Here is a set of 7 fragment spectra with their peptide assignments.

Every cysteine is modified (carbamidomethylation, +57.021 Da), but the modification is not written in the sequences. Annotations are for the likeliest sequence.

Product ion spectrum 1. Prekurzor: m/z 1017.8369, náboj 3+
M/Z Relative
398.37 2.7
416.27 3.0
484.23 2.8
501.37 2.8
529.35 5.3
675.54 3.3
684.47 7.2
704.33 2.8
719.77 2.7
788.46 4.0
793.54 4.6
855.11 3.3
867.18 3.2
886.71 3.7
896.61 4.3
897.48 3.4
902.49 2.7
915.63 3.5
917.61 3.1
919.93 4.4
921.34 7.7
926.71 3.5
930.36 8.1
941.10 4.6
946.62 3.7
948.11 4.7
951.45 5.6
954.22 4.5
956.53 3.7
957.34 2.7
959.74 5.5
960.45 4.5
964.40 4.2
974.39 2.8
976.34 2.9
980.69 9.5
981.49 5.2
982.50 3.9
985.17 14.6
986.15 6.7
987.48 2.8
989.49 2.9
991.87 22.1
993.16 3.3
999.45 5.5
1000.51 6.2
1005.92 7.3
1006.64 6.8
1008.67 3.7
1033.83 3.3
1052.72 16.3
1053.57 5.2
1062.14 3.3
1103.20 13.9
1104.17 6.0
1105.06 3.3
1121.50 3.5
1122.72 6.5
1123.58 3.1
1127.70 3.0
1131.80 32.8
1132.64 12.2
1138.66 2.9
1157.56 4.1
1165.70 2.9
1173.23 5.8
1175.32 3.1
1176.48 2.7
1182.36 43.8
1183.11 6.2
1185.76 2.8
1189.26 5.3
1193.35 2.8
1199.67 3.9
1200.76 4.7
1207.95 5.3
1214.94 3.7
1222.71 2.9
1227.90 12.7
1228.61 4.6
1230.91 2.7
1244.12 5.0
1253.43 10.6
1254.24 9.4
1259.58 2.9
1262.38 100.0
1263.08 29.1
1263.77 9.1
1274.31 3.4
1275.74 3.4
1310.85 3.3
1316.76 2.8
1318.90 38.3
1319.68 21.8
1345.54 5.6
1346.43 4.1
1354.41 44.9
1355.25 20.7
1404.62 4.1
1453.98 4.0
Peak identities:
y6	684.47
y10	1138.66
y11 +H	1275.74
y16(2+)	980.69
y18(2+) +GS	1052.72
y19(2+) +T	1103.20
y20(2+) +G	1131.80
y21(2+) +T	1182.36
y22(2+) +C	1262.38
y23(2+) +I	1318.90
y24(2+) +A	1354.41
b5	416.27
b6 +I	529.35
b10-H2O or y15(2+)	930.36
y22-H2O(2+) or y22-NH3(2+)	1253.43
Candidate: SSGIAICTGTGSTSWFYHINNLPQQAIK
Certainty: 0.99
Not ruled out: n/a
Modified residues: only the fixed ones | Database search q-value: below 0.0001 | Protein match: NAD(+) kinase (CGI_10011101, K1QXJ1)

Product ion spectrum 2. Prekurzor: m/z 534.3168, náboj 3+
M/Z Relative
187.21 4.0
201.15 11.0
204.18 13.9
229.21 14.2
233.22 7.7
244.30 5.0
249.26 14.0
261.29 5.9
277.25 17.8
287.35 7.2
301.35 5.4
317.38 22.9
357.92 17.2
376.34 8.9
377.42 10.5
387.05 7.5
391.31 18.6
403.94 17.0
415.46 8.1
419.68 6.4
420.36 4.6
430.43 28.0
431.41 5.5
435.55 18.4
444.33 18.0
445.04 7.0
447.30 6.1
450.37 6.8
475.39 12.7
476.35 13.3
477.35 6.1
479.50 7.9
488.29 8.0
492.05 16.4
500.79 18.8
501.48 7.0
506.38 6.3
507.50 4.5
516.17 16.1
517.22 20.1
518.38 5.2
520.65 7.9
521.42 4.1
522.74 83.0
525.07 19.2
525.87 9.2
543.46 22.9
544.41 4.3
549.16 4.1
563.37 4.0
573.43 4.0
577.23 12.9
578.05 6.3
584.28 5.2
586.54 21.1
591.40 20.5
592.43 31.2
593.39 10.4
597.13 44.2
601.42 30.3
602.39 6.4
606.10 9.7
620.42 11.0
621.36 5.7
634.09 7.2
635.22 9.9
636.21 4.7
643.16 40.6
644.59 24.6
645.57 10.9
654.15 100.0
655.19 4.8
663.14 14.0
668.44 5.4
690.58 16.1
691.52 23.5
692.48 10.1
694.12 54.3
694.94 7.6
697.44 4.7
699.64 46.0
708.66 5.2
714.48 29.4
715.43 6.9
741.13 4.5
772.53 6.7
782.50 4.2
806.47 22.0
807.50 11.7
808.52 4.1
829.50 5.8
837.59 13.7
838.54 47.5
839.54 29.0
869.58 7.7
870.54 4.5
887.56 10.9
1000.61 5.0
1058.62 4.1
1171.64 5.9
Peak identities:
y2 +GK	204.18
y3 +I	317.38
y4 +I	430.43
y5 +L	543.46
y6 +T	644.59
y7 +Q	772.53
y7(2+)	387.05
y8 +D	887.56
y8(2+)	444.33
y9(2+) +L	500.79
y11(2+) +PL	606.10
y12(2+) +N	663.14
b2 +LY	277.25
b3 +N	391.31
b4 +P	488.29
b5 +L	601.42
b6 +L	714.48
b7 +D	829.50
b7(2+)	415.46
b8(2+) +Q	479.50
b9 +T	1058.62
b10 +L	1171.64
b10(2+)	586.54
b11(2+) +I	643.16
b12(2+) +I	699.64
y2-NH3	187.21
y8-H2O	869.58
y8-H2O(2+)	435.55
y9-H2O(2+)	492.05
y11-H2O(2+)	597.13
y12-H2O(2+)	654.15
b12-H2O(2+)	690.58
a2	249.26
a5	573.43
y4 iso1	431.41
y5 iso1	544.41
b5 iso1	602.39
y6 iso1	645.57
b6 iso1	715.43
y8-H2O iso1	870.54
Candidate: LYNPLLDQTLIIGK
Certainty: 0.99
Not ruled out: n/a
Modified residues: none | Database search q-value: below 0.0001

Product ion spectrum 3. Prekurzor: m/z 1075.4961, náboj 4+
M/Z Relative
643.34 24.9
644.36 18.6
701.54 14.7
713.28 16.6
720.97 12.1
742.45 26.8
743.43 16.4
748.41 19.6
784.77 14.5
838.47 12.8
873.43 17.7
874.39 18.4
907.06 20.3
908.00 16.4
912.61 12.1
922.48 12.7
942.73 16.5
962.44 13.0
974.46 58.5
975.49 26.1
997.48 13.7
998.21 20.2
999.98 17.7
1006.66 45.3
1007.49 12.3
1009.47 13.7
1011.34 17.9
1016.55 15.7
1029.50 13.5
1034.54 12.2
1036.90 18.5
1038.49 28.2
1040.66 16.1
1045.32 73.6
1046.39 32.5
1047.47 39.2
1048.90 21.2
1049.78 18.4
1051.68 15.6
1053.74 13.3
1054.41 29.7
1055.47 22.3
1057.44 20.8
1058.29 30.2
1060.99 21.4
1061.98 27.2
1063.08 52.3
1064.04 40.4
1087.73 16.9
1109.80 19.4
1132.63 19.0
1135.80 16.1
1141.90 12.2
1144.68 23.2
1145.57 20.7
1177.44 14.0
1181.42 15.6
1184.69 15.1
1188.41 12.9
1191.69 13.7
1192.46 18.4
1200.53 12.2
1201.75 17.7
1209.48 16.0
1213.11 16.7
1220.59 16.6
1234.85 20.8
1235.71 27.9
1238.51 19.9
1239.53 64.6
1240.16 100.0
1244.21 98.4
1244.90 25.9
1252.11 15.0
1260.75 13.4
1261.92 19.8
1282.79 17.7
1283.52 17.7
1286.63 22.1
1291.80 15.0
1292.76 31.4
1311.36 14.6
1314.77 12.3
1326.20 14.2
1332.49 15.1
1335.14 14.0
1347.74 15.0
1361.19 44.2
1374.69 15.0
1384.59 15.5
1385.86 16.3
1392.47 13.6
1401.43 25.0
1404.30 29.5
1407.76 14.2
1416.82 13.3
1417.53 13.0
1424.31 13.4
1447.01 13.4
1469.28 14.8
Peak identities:
y5	643.34
y6 +V	742.45
y7 +M	873.43
y8 +T	974.46
y9 +A	1045.32
y17(2+)	1006.66
y18(2+) +L	1063.08
b9	1011.34
b11 +NL	1238.51
b12 +Y	1401.43
b18(2+)	1038.49
b20(2+) +VL	1144.68
b22(2+) +QA	1244.21
y6 iso1	743.43
y8 iso1	975.49
y9 iso1	1046.39
Candidate: NNM(ox)TGAENYNLYDSIDDEVLQAYNEFTLATMVYYGLK
Certainty: 0.90
Not ruled out: n/a
Modified residues: oxidation on M3 | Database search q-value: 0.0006

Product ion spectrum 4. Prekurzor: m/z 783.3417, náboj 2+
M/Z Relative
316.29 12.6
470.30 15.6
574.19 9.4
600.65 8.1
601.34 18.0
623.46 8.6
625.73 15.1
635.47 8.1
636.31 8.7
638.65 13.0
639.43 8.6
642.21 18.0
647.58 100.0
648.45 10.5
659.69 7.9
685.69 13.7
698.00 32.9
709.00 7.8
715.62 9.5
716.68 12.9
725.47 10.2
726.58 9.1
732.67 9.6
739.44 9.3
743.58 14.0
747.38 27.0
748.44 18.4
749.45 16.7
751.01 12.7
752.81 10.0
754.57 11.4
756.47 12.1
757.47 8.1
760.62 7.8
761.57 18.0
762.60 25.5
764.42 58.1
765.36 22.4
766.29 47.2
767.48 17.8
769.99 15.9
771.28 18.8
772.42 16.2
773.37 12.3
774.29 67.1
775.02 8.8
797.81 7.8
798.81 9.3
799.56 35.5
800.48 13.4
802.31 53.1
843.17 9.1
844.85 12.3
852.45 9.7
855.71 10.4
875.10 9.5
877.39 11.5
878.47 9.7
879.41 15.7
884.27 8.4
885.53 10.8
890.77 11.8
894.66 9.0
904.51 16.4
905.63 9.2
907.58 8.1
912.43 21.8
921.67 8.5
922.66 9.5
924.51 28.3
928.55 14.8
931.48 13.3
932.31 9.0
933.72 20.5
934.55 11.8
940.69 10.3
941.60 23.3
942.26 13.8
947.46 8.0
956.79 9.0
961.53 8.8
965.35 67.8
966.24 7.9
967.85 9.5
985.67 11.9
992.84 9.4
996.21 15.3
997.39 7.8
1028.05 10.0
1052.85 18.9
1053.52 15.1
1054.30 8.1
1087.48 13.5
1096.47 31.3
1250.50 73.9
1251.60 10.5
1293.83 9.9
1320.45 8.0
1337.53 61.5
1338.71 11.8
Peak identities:
y3 +SPL	316.29
y5 +YY	642.21
y6 +C	802.31
y7 +Y	965.35
y8 +M	1096.47
b4	470.30
b5 +M	601.34
b6 +Y	764.42
b7 +C	924.51
b8 +Y	1087.48
b9 +Y	1250.50
b10 +S	1337.53
b6-NH3	747.38
b10-NH3	1320.45
precursor-H2O(2+)	774.29
b6 iso1	765.36
y7 iso1	966.24
b9 iso1	1251.60
b10 iso1	1338.71
Candidate: NQNLMYCYYSPL
Certainty: 0.99
Not ruled out: n/a
Modified residues: only the fixed ones | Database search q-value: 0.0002 | Protein match: Apextrin C-terminal domain-containing protein (CGI_10008030, K1Q5Z1)

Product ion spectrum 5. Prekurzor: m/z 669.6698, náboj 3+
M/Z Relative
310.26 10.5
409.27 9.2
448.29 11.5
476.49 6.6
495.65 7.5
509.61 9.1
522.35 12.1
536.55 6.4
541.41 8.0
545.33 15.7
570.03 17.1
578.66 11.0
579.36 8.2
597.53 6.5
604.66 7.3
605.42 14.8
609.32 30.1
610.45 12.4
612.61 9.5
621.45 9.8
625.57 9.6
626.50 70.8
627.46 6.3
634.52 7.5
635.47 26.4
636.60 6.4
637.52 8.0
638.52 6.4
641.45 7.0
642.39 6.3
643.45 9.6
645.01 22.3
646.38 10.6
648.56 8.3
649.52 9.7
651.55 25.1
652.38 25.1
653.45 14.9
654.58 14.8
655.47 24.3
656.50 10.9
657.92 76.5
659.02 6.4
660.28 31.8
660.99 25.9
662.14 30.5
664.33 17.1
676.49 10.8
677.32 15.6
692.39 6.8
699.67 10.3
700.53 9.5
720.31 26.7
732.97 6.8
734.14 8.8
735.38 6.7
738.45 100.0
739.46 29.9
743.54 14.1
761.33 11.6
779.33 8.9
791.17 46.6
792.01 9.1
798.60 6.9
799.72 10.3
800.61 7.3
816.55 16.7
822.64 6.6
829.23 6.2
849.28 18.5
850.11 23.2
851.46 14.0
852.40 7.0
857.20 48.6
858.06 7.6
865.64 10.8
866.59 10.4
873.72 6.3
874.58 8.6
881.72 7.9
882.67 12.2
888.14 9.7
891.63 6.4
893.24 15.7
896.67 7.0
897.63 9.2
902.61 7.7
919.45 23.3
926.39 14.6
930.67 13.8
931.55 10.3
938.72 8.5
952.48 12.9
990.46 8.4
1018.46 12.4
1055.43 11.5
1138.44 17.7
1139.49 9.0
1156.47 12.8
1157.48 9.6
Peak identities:
y2 +YK	310.26
y3 +V	409.27
y4 +L	522.35
y5 +S	609.32
y6 +E	738.45
y7 +I	851.46
y8 +T	952.48
y9(2+) +E	541.41
b6	692.39
b7 +S	779.33
b8 +F	926.39
b9 +E	1055.43
b10 +T	1156.47
b11(2+) +I	635.47
b13(2+) +ES	743.54
b7-H2O	761.33
b11-H2O(2+)	626.50
b14-H2O(2+)	791.17
y5 iso1	610.45
y6 iso1	739.46
y7 iso1	852.40
b10 iso1	1157.48
Candidate: LYGTEQSFETIESLVYK
Certainty: 0.99
Not ruled out: n/a
Modified residues: none | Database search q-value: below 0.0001

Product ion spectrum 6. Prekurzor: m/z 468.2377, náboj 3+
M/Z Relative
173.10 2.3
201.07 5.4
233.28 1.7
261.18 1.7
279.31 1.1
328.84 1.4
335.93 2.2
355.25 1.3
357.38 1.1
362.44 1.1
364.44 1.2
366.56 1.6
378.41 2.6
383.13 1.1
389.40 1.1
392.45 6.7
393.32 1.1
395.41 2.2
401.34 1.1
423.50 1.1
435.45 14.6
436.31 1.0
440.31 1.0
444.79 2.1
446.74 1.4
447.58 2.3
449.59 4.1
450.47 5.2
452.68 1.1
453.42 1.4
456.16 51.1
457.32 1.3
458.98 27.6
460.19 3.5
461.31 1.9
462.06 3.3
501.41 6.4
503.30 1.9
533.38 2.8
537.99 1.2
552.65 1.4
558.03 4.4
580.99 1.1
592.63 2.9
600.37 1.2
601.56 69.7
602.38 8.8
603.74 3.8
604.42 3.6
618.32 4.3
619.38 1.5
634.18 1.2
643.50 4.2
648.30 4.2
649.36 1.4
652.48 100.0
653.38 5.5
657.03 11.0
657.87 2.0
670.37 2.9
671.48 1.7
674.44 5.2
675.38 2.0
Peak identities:
y4	533.38
y5 +D	648.30
y10(2+)	652.48
b6(2+)	378.41
y10(3+) or b7(2+)	435.45
y5 iso1	649.36
Candidate: VPKDWEDWVTK
Certainty: 0.99
Not ruled out: n/a
Modified residues: none | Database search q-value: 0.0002

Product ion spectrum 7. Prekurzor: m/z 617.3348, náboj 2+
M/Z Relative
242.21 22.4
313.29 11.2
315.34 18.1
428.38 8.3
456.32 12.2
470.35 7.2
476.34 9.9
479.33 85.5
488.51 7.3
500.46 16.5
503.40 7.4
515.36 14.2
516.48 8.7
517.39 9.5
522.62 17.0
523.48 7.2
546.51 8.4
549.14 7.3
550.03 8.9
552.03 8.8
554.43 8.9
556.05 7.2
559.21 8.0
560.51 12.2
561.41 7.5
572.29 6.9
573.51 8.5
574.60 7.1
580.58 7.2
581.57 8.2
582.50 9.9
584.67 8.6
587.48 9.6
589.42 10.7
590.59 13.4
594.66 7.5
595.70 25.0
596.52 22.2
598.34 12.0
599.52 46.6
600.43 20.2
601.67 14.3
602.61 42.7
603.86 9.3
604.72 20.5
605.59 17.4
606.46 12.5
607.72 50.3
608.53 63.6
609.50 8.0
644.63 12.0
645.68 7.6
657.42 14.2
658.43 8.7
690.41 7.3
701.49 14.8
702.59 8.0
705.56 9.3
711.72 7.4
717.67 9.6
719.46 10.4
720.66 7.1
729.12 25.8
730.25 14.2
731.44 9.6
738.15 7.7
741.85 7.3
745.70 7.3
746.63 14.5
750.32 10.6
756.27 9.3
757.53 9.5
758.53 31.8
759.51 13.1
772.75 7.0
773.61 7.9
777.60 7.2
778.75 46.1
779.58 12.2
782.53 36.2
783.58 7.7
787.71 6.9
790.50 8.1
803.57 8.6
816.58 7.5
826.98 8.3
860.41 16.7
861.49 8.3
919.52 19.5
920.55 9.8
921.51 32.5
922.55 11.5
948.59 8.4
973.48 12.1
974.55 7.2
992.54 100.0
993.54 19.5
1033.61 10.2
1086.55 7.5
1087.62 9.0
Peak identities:
y3 +PAK	315.34
y4 +L	428.38
y6 +WS	701.49
y7 +G	758.53
y8 +Y	921.51
y9 +A	992.54
b2 +LQ	242.21
b3 +A	313.29
b4 +Y	476.34
b6 +GW	719.46
b8 +SL	919.52
b10 +PA	1087.62
y5 or b5-H2O	515.36
precursor-H2O(2+)	608.53
y6 iso1	702.59
y7 iso1	759.51
b8 iso1	920.55
y8 iso1	922.55
y9 iso1	993.54
Candidate: LQAYGWSLPAK
Certainty: 0.99
Not ruled out: n/a
Modified residues: none | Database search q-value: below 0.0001

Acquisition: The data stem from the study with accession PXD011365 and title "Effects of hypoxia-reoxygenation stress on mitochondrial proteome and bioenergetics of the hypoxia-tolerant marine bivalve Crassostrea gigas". Species of origin: Magallana gigas. The digesting enzyme was trypsin. Fragments were measured at unit resolution, so match them within 0.5 m/z.